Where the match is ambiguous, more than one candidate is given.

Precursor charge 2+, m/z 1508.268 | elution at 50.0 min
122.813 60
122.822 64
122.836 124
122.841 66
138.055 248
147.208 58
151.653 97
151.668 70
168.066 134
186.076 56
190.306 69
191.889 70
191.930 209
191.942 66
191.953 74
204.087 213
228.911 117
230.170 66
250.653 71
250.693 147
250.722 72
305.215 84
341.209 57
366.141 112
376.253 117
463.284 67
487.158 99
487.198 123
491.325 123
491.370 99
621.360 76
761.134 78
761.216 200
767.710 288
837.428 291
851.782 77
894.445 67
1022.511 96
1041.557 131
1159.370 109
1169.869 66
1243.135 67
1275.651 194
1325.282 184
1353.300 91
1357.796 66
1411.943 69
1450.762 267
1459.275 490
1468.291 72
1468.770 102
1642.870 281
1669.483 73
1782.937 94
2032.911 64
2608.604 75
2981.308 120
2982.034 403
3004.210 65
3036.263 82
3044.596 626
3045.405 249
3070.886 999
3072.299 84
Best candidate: (tmtpro)-ASSATDGQLAS(ph)PGENGEVRPGQAK(tmtpro)
Match probability: 90%
Modified residues: a TMTpro tag on the N-terminus, phosphorylation on S11 and a TMTpro tag on K24
Molecular formula: C110[13C]14H206N33[15N]4O47P
Theoretical neutral mass: 3014.4956 Da
Explained intensity: 20%
Cleavages seen: 7 of 23
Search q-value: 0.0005
Residues the ladder does not order: S3-A4, T5-D6, L9-S11, P12-K24
Identified fragments:
305.215	tag ion
376.253	b(1)
463.284	b(2)
621.360	b(4)
837.428	b(6)
894.445	b(7)
1022.511	b(8)
1275.651	b(11)-H3PO4
1459.275	precursor-H3PO4 2+
1642.870	y(13)
1782.937	y(15)-H3PO4

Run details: This one is from Mus musculus. Sample conditions: material: whole brain; time: postnatal day 21; extract: phosphopeptide immunoaffinity enrichment. enzyme=trypsin. The fragmentation method was HCD, and the measurements were made on Orbitrap Fusion.